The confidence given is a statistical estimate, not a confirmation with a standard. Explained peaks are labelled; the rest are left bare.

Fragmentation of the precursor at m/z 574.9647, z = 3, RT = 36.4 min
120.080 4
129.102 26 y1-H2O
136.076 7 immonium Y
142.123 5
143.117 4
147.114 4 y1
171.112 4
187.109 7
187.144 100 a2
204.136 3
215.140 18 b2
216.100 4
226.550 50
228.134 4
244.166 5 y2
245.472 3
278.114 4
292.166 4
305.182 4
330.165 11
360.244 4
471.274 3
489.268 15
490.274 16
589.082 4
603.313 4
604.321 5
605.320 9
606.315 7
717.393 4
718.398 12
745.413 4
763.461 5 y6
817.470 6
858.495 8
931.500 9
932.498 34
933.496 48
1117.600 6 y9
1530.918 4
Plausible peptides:
#1 ITNYNPEQSLYRPK, 90%
Mods: none
Calculated monoisotopic mass: 1721.8737 Da
Error: -0.8 ppm
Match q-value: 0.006
From protein: Vacuolar protein sorting-associated protein 13 (FOMPIDRAFT_1113832, S8FSZ5)
Residues: 2530-2543
Precursor neutral mass: 1721.872 Da

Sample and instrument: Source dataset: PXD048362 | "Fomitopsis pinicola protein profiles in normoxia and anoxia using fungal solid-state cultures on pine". Organism of origin: Fomitopsis pinicola. Digest: trypsin. Instrument of acquisition: Orbitrap Exploris 480.